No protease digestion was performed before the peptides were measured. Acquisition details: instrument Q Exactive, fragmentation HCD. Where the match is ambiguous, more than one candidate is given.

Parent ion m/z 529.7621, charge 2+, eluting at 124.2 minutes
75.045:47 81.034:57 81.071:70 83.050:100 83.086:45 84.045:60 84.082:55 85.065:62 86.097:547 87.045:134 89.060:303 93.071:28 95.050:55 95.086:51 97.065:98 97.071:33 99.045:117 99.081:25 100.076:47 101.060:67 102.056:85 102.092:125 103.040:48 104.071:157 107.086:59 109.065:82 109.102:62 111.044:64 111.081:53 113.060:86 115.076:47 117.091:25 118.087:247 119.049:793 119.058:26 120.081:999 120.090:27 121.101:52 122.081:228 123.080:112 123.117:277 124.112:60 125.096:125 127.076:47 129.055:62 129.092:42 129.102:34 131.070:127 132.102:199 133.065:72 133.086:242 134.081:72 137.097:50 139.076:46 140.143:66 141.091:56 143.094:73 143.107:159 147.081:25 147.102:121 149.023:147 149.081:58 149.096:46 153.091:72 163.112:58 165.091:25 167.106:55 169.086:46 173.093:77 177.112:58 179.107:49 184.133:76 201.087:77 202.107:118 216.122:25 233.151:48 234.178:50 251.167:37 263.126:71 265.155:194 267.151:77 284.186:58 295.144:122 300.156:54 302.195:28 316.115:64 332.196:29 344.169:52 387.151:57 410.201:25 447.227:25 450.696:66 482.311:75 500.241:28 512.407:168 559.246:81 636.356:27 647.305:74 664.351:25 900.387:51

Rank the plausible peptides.
AEDALFFFV - 0.99

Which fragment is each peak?
118.087 = y1 | 265.155 = y2 | 201.087 = b2 | 316.115 = b3 | 387.151 = b4 | 500.241 = b5 | 647.305 = b6 | 100.076 = y1-18 | 173.093 = a2 | 300.156 = int. DAL | 332.196 = int. ALF | 447.227 = int. DALF | 84.045 = imm(E-18) | 86.097 = imm(L/I) | 102.056 = imm(E) | 120.081 = imm(F)

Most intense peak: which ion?
m/z 120.081: imm(F), the immonium ion of phenylalanine.

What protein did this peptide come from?
Gamma-aminobutyric acid receptor-associated protein (GABARAP, O95166), residues 72 to 80.

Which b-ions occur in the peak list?
b2, b3, b4, b5 and b6.